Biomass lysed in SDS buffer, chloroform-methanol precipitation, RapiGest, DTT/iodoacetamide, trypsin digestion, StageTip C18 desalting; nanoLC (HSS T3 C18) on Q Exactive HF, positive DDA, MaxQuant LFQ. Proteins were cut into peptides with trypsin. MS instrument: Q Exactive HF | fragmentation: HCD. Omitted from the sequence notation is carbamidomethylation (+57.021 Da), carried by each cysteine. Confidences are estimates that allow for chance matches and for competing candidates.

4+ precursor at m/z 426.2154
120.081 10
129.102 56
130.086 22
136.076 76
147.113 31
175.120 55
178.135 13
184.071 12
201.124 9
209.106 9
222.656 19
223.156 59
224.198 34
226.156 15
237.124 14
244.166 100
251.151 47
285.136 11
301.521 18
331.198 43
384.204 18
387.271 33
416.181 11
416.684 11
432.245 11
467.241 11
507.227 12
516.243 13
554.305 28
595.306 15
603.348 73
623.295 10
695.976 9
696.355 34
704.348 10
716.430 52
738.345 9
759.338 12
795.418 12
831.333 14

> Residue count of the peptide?
15 residues.

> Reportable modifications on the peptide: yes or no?
Negative.

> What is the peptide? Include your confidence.
1. NNSAHVFHVTYTSPK, probability 99%

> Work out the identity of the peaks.
Imm-F: 120.081
y1-H2O: 129.102
y1-NH3: 130.086
Imm-Y: 136.076
y1: 147.113
y2-H2O: 226.156
y2: 244.166
y3: 331.198
internal-HVF: 384.204
y4: 432.245
y5: 595.306
b6: 623.295
y6: 696.355
y7: 795.418

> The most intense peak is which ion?
The peak at m/z 244.166 comes from y2, that is, the last 2 residues (PK), charge 1+.

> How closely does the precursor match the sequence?
Taking 426.2140 as the calculated m/z, the error equals +3.2 ppm.